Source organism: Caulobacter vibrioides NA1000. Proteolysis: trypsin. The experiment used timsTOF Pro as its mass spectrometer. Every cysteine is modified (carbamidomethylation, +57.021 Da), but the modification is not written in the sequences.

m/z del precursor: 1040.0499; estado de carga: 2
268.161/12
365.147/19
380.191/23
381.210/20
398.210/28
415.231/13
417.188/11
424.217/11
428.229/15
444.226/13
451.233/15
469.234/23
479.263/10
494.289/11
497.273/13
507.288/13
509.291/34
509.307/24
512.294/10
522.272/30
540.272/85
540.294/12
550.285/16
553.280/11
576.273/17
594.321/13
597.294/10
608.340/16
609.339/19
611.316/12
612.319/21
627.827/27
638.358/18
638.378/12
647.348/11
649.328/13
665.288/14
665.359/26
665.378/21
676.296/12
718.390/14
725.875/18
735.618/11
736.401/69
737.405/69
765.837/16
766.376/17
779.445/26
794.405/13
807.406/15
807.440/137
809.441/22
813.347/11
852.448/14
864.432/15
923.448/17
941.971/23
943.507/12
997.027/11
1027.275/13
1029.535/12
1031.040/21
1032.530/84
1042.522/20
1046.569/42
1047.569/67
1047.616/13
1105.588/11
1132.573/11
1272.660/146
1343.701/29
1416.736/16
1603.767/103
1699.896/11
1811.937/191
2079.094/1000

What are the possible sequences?
PVAPAASAAAPEPPPFNIYAK (0.99)

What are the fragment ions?
268.16,b3
381.21,y3
494.29,y4
507.29,b6
594.32,b7
608.34,y5
627.83,y11-H2O++
647.35,b8-H2O
665.36,b8
718.39,b9-H2O
736.40,b9
807.44,b10
852.45,y7
941.97,y19++
1029.54,y9-NH3
1031.04,p-H2O++
1046.57,y9
1272.66,y11
1343.70,y12
1811.94,y18
2079.09,p

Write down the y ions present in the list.
y3, y4, y5, y7, y9, y11, y12, y18 and y19.

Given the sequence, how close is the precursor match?
The theoretical m/z is 1040.0491, which gives an error of +0.8 ppm.

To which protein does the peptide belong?
Lipoprotein (CCNA_03168, A0A0H3CE45), residues 39 to 59.